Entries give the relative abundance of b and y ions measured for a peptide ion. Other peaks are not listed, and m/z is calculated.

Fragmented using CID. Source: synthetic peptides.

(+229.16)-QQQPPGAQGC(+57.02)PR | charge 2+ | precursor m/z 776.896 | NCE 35
272.172|1 y2
358.229|16 b1
470.227|2 y9^2+
486.287|20 b2
489.224|5 y4
598.285|1 y11^2+
614.346|79 b3
617.282|4 y5
688.320|3 y6
711.399|7 b4
745.341|13 y7
842.394|9 y8
865.473|2 b6
936.510|5 b7
939.447|100 y9
1064.569|6 b8
1067.505|9 y10
1121.590|3 b9
1195.564|14 y11
1281.621|7 b10
1378.673|2 b11

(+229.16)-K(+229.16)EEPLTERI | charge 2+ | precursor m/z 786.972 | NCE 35
288.203|9 y2
417.246|2 y3
471.787|3 b4^2+
518.293|4 y4
528.329|7 b5^2+
578.853|9 b6^2+
587.428|23 b1
631.377|4 y5
643.374|16 b7^2+
716.471|50 b2
721.424|100 b8^2+
728.430|96 y6
845.513|83 b3
857.473|25 y7
942.566|2 b4
986.515|14 y8
1055.650|10 b5
1156.698|5 b6
1285.740|21 b7

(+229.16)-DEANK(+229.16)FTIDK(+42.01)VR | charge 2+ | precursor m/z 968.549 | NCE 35
345.197|6 b1
444.293|48 y3
474.240|7 b2
545.277|2 b3
559.320|5 y4
632.851|2 b7^2+
639.393|2 y8^2+
659.320|3 b4
672.404|5 y5
689.393|2 b8^2+
696.414|2 y9^2+
731.933|21 y10^2+
746.906|20 b9^2+
773.452|8 y6
796.454|100 y11^2+
831.959|13 b10^2+
881.493|19 b11^2+
920.520|12 y7
1016.578|7 b5
1163.646|6 b6
1264.694|5 b7
1277.778|5 y8
1377.778|3 b8
1391.821|4 y9
1462.858|7 y10
1492.805|47 b9
1591.901|5 y11
1662.910|4 b10
1761.979|10 b11

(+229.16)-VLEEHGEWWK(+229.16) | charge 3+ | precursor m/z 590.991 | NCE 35
329.239|1 b1
374.721|4 y3^2+
376.276|37 y1
419.237|33 b5^2+
442.323|2 b2
447.748|27 b6^2+
512.269|100 b7^2+
536.282|11 y6^2+
562.355|59 y2
571.365|32 b3
600.804|5 y7^2+
605.309|30 b8^2+
698.348|12 b9^2+
700.408|26 b4
721.867|1 y9^2+
748.434|45 y3
837.467|8 b5
877.477|8 y4
894.488|1 b6
934.498|22 y5
1023.531|6 b7

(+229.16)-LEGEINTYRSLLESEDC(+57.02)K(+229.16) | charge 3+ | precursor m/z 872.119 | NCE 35
343.254|8 b1
376.276|11 y1
472.297|13 b2
529.318|3 b3
536.306|78 y2
651.333|13 y3
653.354|14 b9^2+
658.361|18 b4
696.870|6 b10^2+
733.380|3 y10^2+
753.412|6 b11^2+
771.445|10 b5
780.376|12 y4
809.954|8 b12^2+
865.435|2 y12^2+
867.408|4 y5
885.488|5 b6
917.991|6 b14^2+
922.456|5 y13^2+
978.999|10 y14^2+
982.512|14 b15^2+
986.536|6 b7
996.451|8 y6
1040.026|100 b16^2+
1043.520|3 y15^2+
1072.031|22 y16^2+
1109.535|7 y7
1120.041|6 b17^2+
1136.552|22 y17^2+
1149.599|3 b8
1222.619|15 y8
1305.700|1 b9
1309.651|6 y9
1747.943|1 b13

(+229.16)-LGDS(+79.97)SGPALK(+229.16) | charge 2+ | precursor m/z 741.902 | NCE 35
343.254|16 b1
376.276|50 y1
400.276|6 b2
489.360|26 y2
515.303|100 b3
542.268|5 y8^2+
560.397|5 y3
657.450|40 y4
682.301|12 b4
714.471|36 y5
769.333|1 b5
801.503|62 y6
826.355|14 b6
923.407|3 b7
968.502|43 y7
994.444|12 b8
1083.528|2 y8
1107.528|21 b9
1140.550|8 y9

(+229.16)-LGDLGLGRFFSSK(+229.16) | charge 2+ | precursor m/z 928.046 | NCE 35
343.254|5 b1
376.276|6 y1
400.276|2 b2
463.308|3 y2
515.303|33 b3
550.340|5 y3
585.845|2 y8^2+
614.356|2 y9^2+
628.387|3 b4
653.379|1 b10^2+
670.898|100 y10^2+
685.408|4 b5
697.408|13 y4
728.411|3 y11^2+
740.411|3 b12^2+
756.922|6 y12^2+
798.492|5 b6
844.477|10 y5
855.514|3 b7
1000.578|1 y6
1011.615|3 b8
1057.599|5 y7
1158.683|1 b9
1170.683|2 y8
1227.705|6 y9
1305.752|3 b10
1340.789|30 y10
1392.784|1 b11
1455.816|1 y11
1479.816|3 b12
1512.837|4 y12

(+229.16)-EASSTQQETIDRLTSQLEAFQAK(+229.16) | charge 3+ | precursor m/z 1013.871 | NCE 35
359.213|8 b1
376.276|23 y1
430.250|4 b2
447.313|14 y2
517.282|6 b3
575.371|13 y3
582.335|6 y8^2+
604.314|5 b4
676.375|2 y10^2+
705.362|7 b5
722.440|21 y4
732.917|6 y11^2+
788.394|14 b12^2+
793.477|49 y5
810.967|100 y12^2+
833.420|13 b6
844.936|6 b13^2+
868.481|9 y13^2+
895.460|9 b14^2+
922.520|16 y6
925.023|9 y14^2+
938.976|7 b15^2+
961.479|33 b7
975.547|31 y15^2+
1003.005|10 b16^2+
1035.604|12 y7
1040.068|4 y16^2+
1059.547|13 b17^2+
1090.521|21 b8
1104.097|8 y17^2+
1124.069|51 b18^2+
1159.587|54 b19^2+
1163.662|6 y8
1168.126|10 y18^2+
1191.569|7 b9
1218.650|4 y19^2+
1233.121|28 b20^2+
1250.694|11 y9
1262.166|16 y20^2+
1297.151|38 b21^2+
1304.653|6 b10
1305.682|30 y21^2+
1332.669|45 b22^2+
1341.201|51 y22^2+
1351.742|9 y10
1419.680|57 b11
1464.826|9 y11
1575.781|1 b12
1620.927|4 y12
1789.913|2 b14
1950.086|1 y15

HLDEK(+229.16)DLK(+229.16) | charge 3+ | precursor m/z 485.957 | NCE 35
251.150|31 b2
366.177|5 b3
376.276|11 y1
426.742|11 b5^2+
481.326|11 y4^2+
489.360|7 y2
495.220|2 b4
540.798|11 b7^2+
545.847|31 y5^2+
603.361|96 y6^2+
604.387|100 y3
659.903|62 y7^2+

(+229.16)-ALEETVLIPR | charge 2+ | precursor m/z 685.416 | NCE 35
272.172|28 y2
301.207|35 b1
385.256|10 y3
414.291|27 b2
498.340|15 y4
543.334|51 b3
597.408|13 y5
672.377|42 b4
698.456|57 y6
773.424|34 b5
827.499|56 y7
872.493|65 b6
956.541|45 y8
985.577|100 b7
1069.625|53 y9
1098.661|46 b8
1195.714|8 b9

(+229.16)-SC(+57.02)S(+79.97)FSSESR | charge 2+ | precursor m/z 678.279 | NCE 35
262.151|80 y2
283.132|2 y5^2+
317.202|7 b1
356.667|1 y6^2+
391.194|11 y3
477.233|9 b2
478.226|30 y4
520.181|7 y8^2+
565.258|36 y5
644.231|13 b3
712.326|100 y6
791.300|1 b4
878.332|5 b5
879.324|8 y7
1039.355|2 y8
1094.406|32 b7
1181.438|3 b8